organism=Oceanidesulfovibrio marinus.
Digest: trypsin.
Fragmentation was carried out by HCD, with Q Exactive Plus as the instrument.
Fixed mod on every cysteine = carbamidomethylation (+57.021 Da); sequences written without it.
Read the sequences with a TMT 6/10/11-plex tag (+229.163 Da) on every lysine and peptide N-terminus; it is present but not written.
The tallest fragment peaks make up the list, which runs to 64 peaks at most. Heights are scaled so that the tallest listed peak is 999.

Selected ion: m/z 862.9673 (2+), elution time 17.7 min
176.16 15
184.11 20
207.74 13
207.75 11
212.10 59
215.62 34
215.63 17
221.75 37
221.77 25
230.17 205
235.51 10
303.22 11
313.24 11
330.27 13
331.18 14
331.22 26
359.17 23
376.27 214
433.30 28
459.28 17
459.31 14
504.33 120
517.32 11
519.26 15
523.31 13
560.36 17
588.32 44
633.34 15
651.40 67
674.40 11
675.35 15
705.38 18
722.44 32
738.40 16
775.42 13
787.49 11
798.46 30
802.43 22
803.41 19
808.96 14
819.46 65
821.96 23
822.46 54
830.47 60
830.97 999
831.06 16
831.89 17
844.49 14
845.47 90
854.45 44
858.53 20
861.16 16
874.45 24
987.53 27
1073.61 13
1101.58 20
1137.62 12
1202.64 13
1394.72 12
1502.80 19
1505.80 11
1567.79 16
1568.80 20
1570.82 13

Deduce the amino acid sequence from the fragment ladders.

The uncharged mass of the precursor at m/z 862.9673 (2+) is 1723.920 Da.

The y ladder begins at 19.018 (water plus a proton) and is read from the C-terminus:
y1 376.27: +357.25 = K(+229.16)
y2 523.31: +147.04 = M(+15.99)
y4 738.40: +215.09 = possibly N + T, or Q + S (order not shown)
y? 1137.62: +399.22 = a gap that this step does not resolve
y? 1394.72: +257.10 = possibly A + W, or C(+57.02) + P, or E + Q (order not shown)
Step from the last y ion to MH+: 330.21 = T with the terminal +229.16

b-ion ladder, read starting at the N-terminus, from a single proton (1.007):
b1 331.22: +330.21 = T with the terminal +229.16
b2 459.28: +128.06 = Q
b3 588.32: +129.04 = E
b4 675.35: +87.03 = S
b5 803.41: +128.06 = Q
b6 874.45: +71.04 = A
b7 987.53: +113.08 = L/I
b8 1101.58: +114.05 = N
b9 1202.64: +101.06 = T
Beyond the last b ion, up to the whole peptide (MH+, less water): 504.28 = possibly K(+229.16) + M(+15.99) (order not shown)

The sequence assigned to this spectrum is TQESQALNTM(+15.99)K, and its computed mass is 1723.918 Da. Note that the steps do not separate L from I.

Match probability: 0.99
Peak labels: 230.17 [intact tag] | 303.22 [a1] | 331.22 [b1] | 376.27 [y1] | 459.28 [b2] | 459.31 [y2-CH4SO] | 523.31 [y2] | 560.36 [y3-CH4SO] | 588.32 [b3] | 674.40 [y4-CH4SO] | 675.35 [b4] | 738.40 [y4] | 775.42 [a5] | 787.49 [y5-CH4SO] | 803.41 [b5] | 830.97 [precursor-CH4SO^2] | 854.45 [precursor-NH3^2] | 858.53 [y6-CH4SO] | 874.45 [b6] | 987.53 [b7] | 1101.58 [b8] | 1137.62 [y8] | 1202.64 [b9] | 1394.72 [y10]